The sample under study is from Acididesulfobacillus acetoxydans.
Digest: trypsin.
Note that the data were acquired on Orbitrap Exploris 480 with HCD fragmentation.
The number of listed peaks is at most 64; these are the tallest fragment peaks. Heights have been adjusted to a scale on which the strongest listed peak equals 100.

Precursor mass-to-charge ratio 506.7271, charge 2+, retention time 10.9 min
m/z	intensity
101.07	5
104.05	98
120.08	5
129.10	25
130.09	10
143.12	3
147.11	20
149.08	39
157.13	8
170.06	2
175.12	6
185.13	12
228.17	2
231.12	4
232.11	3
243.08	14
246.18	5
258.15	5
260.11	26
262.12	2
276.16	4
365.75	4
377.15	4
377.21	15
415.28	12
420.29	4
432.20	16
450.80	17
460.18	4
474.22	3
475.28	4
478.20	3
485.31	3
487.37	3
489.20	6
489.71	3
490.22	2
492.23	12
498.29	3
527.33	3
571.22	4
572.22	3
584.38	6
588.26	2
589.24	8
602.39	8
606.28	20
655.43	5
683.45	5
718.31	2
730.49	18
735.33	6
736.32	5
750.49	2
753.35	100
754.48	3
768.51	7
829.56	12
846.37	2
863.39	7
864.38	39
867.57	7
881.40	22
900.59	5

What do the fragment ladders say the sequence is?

The precursor at m/z 506.7271, charge 2+, has a neutral mass of 1011.440 Da.

y series | from C-terminus | start H2O + H+ (19.018):
y1 147.11: +128.09 = K
y2 276.16: +129.05 = E
y3 377.21: +101.05 = T
y4 492.23: +115.02 = D
y5 606.28: +114.05 = N
y6 753.35: +147.07 = F
y7 881.40: +128.05 = Q
Gap from the last y ion to MH+: 131.05 = M

The peptide that matches is MQFNDTEK, with a calculated mass of 1011.433 Da.

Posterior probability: 99%
What each peak is: 101.07 (Imm-Q), 104.05 (Imm-M), 120.08 (Imm-F), 129.10 (y1-H2O), 130.09 (y1-NH3), 147.11 (y1), 232.11 (a2), 243.08 (b2-NH3), 258.15 (y2-H2O), 260.11 (b2), 262.12 (internal FN), 276.16 (y2), 377.15 (internal FND), 377.21 (y3), 432.20 (y7-H2O++), 474.22 (y4-H2O), 492.23 (y4), 588.26 (y5-H2O), 606.28 (y5), 735.33 (y6-H2O), 736.32 (y6-NH3), 753.35 (y6), 863.39 (y7-H2O), 864.38 (y7-NH3), 881.40 (y7)